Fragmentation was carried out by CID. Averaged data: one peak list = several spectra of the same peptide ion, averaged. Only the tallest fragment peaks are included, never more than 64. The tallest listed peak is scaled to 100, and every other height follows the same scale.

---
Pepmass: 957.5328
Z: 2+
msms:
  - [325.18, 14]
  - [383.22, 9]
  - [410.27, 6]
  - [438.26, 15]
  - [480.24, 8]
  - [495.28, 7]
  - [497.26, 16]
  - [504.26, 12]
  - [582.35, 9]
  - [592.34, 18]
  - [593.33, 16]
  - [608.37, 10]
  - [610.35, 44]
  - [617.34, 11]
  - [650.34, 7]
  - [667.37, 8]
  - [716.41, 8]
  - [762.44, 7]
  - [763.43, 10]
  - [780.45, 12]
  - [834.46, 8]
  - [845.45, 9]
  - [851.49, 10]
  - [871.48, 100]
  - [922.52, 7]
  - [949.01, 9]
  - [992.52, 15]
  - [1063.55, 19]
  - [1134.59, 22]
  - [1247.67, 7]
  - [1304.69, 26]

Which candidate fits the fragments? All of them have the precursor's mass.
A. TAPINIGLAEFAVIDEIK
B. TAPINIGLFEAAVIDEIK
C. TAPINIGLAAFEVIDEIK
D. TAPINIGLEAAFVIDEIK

TAPINIGLAAFEVIDEIK (C).

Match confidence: 99%
Explained peaks:
m/z 325.18: int(PIN)
m/z 383.22: b4
m/z 438.26: int(PINI)
m/z 480.24: b5-NH3
m/z 495.28: int(PINIG)
m/z 497.26: b5
m/z 504.26: y4
m/z 582.35: a6
m/z 592.34: b6-H2O
m/z 608.37: int(PINIGL)
m/z 610.35: b6
m/z 617.34: y5
m/z 650.34: b7-NH3
m/z 667.37: b7
m/z 716.41: y6
m/z 762.44: b8-H2O
m/z 763.43: b8-NH3
m/z 780.45: b8
m/z 834.46: b9-NH3
m/z 845.45: y7
m/z 851.49: b9
m/z 871.48: y16 2+
m/z 922.52: b10
m/z 949.01: precursor-NH3 2+
m/z 992.52: y8
m/z 1063.55: y9
m/z 1134.59: y10
m/z 1247.67: y11
m/z 1304.69: y12